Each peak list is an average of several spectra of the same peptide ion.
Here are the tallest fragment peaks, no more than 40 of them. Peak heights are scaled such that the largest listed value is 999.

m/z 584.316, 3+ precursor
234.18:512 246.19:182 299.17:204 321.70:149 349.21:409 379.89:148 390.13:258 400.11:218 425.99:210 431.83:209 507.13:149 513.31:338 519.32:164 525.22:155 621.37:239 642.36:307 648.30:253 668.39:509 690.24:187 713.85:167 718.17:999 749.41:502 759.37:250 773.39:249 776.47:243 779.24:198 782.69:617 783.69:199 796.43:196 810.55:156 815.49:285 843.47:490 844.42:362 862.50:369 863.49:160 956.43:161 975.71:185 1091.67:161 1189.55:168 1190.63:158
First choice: LEHQLQLLQEAVN(deam)SK
Assignment confidence: almost certain
Modifications: deamidation on N13
Calculated mass: 1749.9261 Da
Intensity explained: 34%
Bond coverage: 8 of 14
Protein: Mechanosensitive channel MscK (mscK, P77338)
Taxon: Escherichia coli
Assignments:
234.18 512 y(2)
246.19 182 none
299.17 204 none
321.70 149 none
349.21 409 y(3)
379.89 148 y(7)-H2O++
390.13 258 none
400.11 218 none
425.99 210 none
431.83 209 b(7)++
507.13 149 none
513.31 338 none
519.32 164 y(5)
525.22 155 none
621.37 239 b(5)
642.36 307 none
648.30 253 y(6)
668.39 509 none
690.24 187 none
713.85 167 none
718.17 999 none
749.41 502 b(6)
759.37 250 b(13)++ or y(7)-NH3
773.39 249 none
776.47 243 y(7)
779.24 198 none
782.69 617 none
783.69 199 none
796.43 196 none
810.55 156 y(14)-H2O++
815.49 285 none
843.47 490 none
844.42 362 none
862.50 369 b(7)
863.49 160 b(7) isotope
956.43 161 none
975.71 185 b(8)
1091.67 161 none
1189.55 168 none
1190.63 158 none

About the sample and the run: The sample material stems from Escherichia coli. The fragments were produced by HCD. Fragment masses are of low resolution, good to about 0.5 m/z.